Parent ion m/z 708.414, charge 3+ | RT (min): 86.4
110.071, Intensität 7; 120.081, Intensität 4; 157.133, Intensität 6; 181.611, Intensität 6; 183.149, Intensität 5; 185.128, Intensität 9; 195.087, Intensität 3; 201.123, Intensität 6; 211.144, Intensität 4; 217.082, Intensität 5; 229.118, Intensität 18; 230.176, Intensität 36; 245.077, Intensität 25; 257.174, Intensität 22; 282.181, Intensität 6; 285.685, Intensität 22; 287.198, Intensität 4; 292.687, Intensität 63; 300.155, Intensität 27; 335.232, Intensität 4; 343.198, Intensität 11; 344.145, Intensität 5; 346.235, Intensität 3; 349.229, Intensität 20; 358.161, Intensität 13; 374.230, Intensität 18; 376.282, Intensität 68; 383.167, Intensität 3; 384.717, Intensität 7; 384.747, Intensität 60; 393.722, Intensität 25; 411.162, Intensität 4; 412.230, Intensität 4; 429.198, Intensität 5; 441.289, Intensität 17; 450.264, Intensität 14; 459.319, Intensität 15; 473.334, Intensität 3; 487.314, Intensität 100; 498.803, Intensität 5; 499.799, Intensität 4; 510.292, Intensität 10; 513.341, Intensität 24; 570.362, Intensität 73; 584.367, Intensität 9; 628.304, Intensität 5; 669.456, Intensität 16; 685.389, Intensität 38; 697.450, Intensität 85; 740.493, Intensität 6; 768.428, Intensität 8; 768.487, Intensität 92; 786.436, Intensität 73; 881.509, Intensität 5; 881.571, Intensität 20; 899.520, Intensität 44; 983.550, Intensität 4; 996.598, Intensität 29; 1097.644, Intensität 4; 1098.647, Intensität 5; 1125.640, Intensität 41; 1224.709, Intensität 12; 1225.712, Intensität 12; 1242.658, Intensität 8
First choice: [+229.1629]-GSLPIALDEVITDGHK[+229.1629]
Estimated confidence: high
Not ruled out: none found
Mods: a TMT 6/10/11-plex tag on the N-terminus and a TMT 6/10/11-plex tag on K16
Calculated monoisotopic mass: 2122.2040 Da
Intensity explained: 81%
Bonds covered: 15 of 15
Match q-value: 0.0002
Protein: Bifunctional aldehyde-alcohol dehydrogenase AdhE (adhE, P0A9Q8)
Position in protein: 465-480
Observed mass: 2122.220 Da
Order taken from the database: none
Marked peaks:
* 376.282 = y1
* 513.341 = y2
* 257.174 = y2 2+
* 570.362 = y3
* 285.685 = y3 2+
* 685.389 = y4
* 343.198 = y4 2+
* 786.436 = y5
* 393.722 = y5 2+
* 899.520 = y6
* 450.264 = y6 2+
* 499.799 = y7 2+
* 1242.658 = y9
* 287.198 = b1
* 374.230 = b2
* 487.314 = b3
* 584.367 = b4
* 697.450 = b5
* 768.487 = b6
* 881.571 = b7
* 996.598 = b8
* 1125.640 = b9
* 1224.709 = b10
* 768.428 = y5-H2O
* 384.717 = y5-H2O 2+
* 881.509 = y6-H2O
* 346.235 = a2
* 459.319 = a3
* 669.456 = a5
* 740.493 = a6
* 1097.644 = a9
* 157.133 = int IA-CO
* 183.149 = int LP-CO
* 185.128 = int IA
* 195.087 = int GH
* 201.123 = int SL
* 211.144 = int LP
* 217.082 = int TD
* 229.118 = int LD
* 245.077 = int DE
* 282.181 = int PIA
* 300.155 = int ALD
* 344.145 = int DEV
* 358.161 = int LDE
* 411.162 = int TDGH
* 429.198 = int ALDE
* 110.071 = imm H
* 1098.647 = a9 13C
* 1225.712 = b10 13C

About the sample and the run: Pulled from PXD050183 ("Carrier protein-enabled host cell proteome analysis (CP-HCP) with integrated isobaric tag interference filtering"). The analysed material came from Escherichia coli. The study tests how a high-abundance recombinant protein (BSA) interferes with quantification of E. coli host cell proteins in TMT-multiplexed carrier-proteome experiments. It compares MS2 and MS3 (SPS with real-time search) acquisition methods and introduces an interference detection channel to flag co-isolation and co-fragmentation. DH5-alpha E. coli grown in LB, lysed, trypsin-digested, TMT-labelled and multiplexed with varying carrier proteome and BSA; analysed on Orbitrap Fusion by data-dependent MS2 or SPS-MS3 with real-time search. Conditions of this sample: strain: DH5-alpha; material: cell lysate digest; medium: LB broth. Protease: trypsin. How were the spectra acquired? On Orbitrap Fusion, using HCD.